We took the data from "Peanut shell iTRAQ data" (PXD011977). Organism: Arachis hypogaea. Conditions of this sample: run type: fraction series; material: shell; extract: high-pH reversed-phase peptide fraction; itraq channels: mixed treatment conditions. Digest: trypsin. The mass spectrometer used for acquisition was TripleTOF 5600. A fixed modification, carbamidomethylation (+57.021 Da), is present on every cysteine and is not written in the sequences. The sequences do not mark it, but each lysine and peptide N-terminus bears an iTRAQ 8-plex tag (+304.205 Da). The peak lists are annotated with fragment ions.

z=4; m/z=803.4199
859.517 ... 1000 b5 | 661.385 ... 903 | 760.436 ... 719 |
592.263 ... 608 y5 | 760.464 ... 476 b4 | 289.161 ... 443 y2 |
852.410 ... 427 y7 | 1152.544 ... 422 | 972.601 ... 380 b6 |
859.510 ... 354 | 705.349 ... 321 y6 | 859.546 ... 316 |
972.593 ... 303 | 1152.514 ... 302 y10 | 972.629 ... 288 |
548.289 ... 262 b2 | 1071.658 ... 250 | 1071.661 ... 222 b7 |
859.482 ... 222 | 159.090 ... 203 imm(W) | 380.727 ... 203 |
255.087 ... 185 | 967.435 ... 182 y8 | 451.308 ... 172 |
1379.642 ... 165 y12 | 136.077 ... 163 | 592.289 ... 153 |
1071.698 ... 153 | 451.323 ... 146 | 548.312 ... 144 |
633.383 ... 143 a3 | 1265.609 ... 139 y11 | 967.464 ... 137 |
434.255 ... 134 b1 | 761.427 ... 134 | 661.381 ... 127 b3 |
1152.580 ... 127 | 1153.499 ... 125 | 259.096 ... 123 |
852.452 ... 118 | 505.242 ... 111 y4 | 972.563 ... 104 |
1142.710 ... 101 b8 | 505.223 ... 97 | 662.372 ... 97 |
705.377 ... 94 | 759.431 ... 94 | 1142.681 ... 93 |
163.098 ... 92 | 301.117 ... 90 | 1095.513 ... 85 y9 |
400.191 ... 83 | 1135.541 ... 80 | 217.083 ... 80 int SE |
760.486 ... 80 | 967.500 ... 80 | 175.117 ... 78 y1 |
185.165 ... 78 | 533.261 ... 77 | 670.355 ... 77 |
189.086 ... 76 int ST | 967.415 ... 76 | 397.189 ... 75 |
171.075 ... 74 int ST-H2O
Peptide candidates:
1. ENLVVLVASTSEVWNLGQDFISTDNR - confident, 99%
PTMs: only the fixed ones
Monoisotopic mass: 3209.6511 Da
Precursor error: -0.2 ppm
Explained intensity: 46%
Cleavages seen: 19 of 25
Source protein: Uncharacterized protein (Ahy_A01g004696, A0A445EWU9)
Measured neutral mass: 3209.650 Da
Order taken from the database: S9-W14, T23-D24